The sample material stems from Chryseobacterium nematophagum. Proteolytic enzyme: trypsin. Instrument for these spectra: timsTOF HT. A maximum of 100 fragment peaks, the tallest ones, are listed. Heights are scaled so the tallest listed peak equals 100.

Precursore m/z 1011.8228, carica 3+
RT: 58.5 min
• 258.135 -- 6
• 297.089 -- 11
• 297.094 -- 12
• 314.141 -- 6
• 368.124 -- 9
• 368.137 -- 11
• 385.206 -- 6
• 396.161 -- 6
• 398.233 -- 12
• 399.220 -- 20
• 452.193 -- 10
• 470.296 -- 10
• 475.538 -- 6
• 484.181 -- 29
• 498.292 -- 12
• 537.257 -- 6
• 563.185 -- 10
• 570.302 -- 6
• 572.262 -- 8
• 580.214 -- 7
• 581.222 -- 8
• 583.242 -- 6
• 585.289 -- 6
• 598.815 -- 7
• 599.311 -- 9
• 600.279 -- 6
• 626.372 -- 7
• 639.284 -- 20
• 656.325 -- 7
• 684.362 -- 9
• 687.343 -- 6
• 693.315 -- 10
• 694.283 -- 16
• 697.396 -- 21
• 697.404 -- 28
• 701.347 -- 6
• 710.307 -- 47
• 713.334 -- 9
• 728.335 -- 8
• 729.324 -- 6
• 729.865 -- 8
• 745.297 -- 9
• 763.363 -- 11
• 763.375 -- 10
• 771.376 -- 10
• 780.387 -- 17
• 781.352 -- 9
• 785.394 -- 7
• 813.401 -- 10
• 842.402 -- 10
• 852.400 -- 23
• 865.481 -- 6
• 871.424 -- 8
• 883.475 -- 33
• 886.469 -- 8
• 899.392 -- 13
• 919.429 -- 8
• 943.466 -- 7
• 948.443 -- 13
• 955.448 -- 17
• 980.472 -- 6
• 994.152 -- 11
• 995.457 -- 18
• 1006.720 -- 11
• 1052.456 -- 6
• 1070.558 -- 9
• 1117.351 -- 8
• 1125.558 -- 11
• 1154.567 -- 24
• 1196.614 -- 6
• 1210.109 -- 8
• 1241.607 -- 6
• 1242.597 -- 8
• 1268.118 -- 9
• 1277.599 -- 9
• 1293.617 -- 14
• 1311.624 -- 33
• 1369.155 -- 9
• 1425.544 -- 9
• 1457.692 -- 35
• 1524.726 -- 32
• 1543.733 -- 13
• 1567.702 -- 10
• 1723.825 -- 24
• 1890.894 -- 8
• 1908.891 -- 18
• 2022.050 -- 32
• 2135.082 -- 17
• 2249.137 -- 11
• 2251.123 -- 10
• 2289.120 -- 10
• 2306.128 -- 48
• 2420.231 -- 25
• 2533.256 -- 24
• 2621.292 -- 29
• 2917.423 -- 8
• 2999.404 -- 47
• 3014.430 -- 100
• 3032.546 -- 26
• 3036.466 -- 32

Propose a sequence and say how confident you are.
{"QGNNSNLGNLLADYTFDGANAWAQTHLK": 0.99}

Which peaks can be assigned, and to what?
396.161  b4-H2O
484.181  b5-NH3
570.302  y10^2+
598.815  y11^2+
599.311  y11^2+ 13C
626.372  y5
656.325  y12^2+
697.396  y6
728.335  b7
729.865  y13^2+
771.376  y14-H2O^2+
780.387  y14^2+
865.481  y7-H2O
883.475  y7
899.392  b9
919.429  y16^2+
995.457  b10-NH3
1125.558  b11
1196.614  b12
1210.109  y22^2+
1293.617  b13-H2O
1311.624  b13
1457.692  b14-NH3
1890.894  y17-H2O
1908.891  y17
2135.082  y19
2249.137  y20
2289.120  y21-NH3
2306.128  y21
2533.256  y23

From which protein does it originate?
Bifunctional NAD pyrophosphatase/5'-nucleotidase (D1632_15835, A0A3M7L8C7), residues 76 to 103.

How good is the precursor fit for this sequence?
Against the calculated m/z of 1011.8198, the error is +2.9 ppm.

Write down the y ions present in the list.
y5, y6, y7, y10, y11, y12, y13, y14, y16, y17, y19, y20, y21, y22 and y23.

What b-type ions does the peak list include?
b7, b9, b11, b12 and b13.